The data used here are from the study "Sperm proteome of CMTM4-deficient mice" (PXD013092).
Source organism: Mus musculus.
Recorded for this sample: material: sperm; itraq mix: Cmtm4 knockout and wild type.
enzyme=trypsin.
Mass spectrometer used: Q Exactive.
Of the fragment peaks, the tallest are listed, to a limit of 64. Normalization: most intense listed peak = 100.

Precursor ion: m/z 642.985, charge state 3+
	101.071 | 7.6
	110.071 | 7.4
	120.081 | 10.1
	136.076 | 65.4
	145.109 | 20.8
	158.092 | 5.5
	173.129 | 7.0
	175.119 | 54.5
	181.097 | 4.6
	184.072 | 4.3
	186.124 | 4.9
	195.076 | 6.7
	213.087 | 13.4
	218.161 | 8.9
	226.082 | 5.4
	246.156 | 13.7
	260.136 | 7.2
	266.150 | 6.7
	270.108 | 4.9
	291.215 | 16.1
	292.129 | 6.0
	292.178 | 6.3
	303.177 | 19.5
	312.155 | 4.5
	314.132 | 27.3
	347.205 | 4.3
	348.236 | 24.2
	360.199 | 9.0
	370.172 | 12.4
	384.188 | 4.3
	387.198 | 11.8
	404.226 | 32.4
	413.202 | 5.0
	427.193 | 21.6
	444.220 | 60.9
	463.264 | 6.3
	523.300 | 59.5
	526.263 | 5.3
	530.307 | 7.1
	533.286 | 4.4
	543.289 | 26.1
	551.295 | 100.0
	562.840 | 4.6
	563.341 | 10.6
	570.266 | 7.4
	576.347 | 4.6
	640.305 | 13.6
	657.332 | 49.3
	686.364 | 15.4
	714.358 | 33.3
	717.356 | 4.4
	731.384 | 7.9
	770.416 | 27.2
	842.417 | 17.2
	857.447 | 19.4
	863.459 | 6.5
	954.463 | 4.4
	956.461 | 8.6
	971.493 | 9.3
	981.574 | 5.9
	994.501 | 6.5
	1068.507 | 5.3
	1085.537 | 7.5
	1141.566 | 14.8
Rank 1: (itraq4)-TTGFYQNNSLNVGPDR
Reliability: very high
Other possibilities: -
Elemental formula: C80[13C]3H127N24[15N]O28 | Theoretical neutral mass: 1925.9353 Da | Explained intensity: 75% | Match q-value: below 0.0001 | Observed mass: 1925.933 Da
Assignments: imm. Q (101.071); imm. F (120.081); imm. Y (136.076); intact tag (145.109); y1-NH3 (158.092); y1 (175.119); PD internal (213.087); a1 (218.161); b1 (246.156); GPD internal (270.108); YQ internal (292.129); b2 (347.205); y3-NH3 (370.172); y3 (387.198); b3 (404.226); y4-NH3 (427.193); y4 (444.220); a4 (523.300); y5-NH3 (526.263); b4-H2O (533.286); y5 (543.289); b4 (551.295); y6-NH3 (640.305); y6 (657.332); a5 (686.364); b5 (714.358); y7 (770.416); b6 (842.417); y8 (857.447); y9-NH3 (954.463); b7 (956.461); y9 (971.493); y10-NH3 (1068.507); y10 (1085.537)